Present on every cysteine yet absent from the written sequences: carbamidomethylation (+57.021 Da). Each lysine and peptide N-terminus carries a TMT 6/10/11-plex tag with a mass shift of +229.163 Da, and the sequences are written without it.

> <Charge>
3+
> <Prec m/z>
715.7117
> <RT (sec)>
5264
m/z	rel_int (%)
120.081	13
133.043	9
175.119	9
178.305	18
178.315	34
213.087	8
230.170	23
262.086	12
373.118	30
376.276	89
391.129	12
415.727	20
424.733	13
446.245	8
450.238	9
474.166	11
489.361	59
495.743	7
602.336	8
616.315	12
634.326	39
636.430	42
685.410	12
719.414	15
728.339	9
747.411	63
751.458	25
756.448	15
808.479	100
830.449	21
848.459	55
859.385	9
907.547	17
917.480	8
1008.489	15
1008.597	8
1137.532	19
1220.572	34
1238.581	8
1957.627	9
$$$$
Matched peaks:
376.276: y(1)
489.361: y(2)
636.430: y(3)
751.458: y(4)
808.479: y(5)
907.547: y(6)
1008.597: y(7)
446.245: b(2)
634.326: b(4)
747.411: b(5)
848.459: b(6)
1008.489: b(7)
1137.532: b(8)
1238.581: b(9)
616.315: b(4)-H2O
830.449: b(6)-H2O
1220.572: b(9)-H2O
719.414: a(5)
262.086: internal TC
373.118: internal TCE-H2O
391.129: internal TCE
120.081: immonium F
133.043: immonium C(cam)
230.170: tag ion
Candidates:
- TDTSITCETVGDFIK (99%)
Elemental formula: C87[13C]8H155N19[15N]2O32S
Mass error: +2.6 ppm
Backbone bonds with an ion: 12 of 14
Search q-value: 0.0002
Order not shown by the fragments: T1-D2, T3-S4

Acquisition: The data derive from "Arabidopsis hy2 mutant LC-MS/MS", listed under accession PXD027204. The sample originates from Arabidopsis thaliana. Digest: trypsin. Spectra were acquired by HCD fragmentation; the instrument was Orbitrap Fusion Lumos.